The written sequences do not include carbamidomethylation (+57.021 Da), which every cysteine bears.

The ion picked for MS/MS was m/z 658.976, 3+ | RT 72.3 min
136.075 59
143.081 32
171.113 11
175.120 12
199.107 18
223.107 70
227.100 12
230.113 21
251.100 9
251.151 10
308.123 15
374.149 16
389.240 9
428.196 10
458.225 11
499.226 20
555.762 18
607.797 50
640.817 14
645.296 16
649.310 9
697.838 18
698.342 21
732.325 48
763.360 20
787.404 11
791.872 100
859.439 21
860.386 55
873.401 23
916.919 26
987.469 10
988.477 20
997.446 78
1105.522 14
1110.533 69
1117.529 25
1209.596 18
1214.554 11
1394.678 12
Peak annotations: y1+ +R (175.120) | y5+ (645.296) | y6+ +S (732.325) | y7+ +Q (860.386) | y8+ +H (997.446) | y8++ (499.226) | y9+ +L (1110.533) | y9++ (555.762) | y10+ +V (1209.596) | y11++ +A (640.817) | y12+ +N (1394.678) | y12++ (697.838) | y13++ +M (763.360) | y14++ +G (791.872) | y15++ +Y (873.401) | y16++ +S (916.919) | b2+ +AA (143.081) | b3+ +S (230.113) | int(AV) (171.113) | int(SY-CO) (223.107) | int(SY) (251.100) | int(LH) (251.151) | int(SYG) (308.123) | int(GMNA) (374.149) | immonium Y (136.075) | y12++ 13C (698.342)
What it could be:
- AASYGMNAVLHQSGYSYR - near certain
Formula: C86H127N25O27S | Matched intensity: 78% | Species: Bacillus atrophaeus | Precursor neutral mass: 1973.906 Da | Order taken from the database: G14-Y17

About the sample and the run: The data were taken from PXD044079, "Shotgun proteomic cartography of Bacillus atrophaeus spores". The sample comes from Bacillus atrophaeus ATCC 9372. The proteins underwent trypsin digestion. MS instrument: Q Exactive HF.